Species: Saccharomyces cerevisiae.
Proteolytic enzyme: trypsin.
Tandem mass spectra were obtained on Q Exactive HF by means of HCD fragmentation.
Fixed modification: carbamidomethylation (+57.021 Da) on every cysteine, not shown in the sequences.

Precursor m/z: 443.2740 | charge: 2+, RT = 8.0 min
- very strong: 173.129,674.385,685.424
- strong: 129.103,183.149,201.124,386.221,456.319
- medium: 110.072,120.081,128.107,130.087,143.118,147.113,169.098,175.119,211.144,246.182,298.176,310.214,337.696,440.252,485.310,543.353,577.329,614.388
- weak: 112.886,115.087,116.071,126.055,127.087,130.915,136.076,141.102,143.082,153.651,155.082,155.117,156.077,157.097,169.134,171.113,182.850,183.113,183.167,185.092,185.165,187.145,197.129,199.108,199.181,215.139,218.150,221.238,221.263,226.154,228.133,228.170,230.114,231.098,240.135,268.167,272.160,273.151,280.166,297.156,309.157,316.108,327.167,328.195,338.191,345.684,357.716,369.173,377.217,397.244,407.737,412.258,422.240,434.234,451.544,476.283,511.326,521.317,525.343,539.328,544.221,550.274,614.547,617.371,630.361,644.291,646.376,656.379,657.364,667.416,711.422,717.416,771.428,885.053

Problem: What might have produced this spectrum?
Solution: TVAASPIVK [near certain, 99%]

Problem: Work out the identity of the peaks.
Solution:
a2	173.129
y7	685.424
y1-H2O	129.103
b2	201.124
int(PI-CO)	183.149
y4	456.319
int(PI)	211.144
y6	614.388
y5	543.353
y2	246.182
y1	147.113
int(VA-CO)	143.118
int(PIV)	310.214
int(SPI)	298.176
y1-NH3	130.087
int(VA)	171.113
y7-H2O	667.416
int(AASP)	327.167
int(SPIV)	397.244
int(SP)	185.092
y2-H2O	228.170
int(SPI-H2O)	280.166
y5-H2O	525.343
int(SP-CO)	157.097
b3	272.160
int(AA-CO)	115.087
int(AAS)	230.114
int(AA)	143.082
b2-H2O	183.113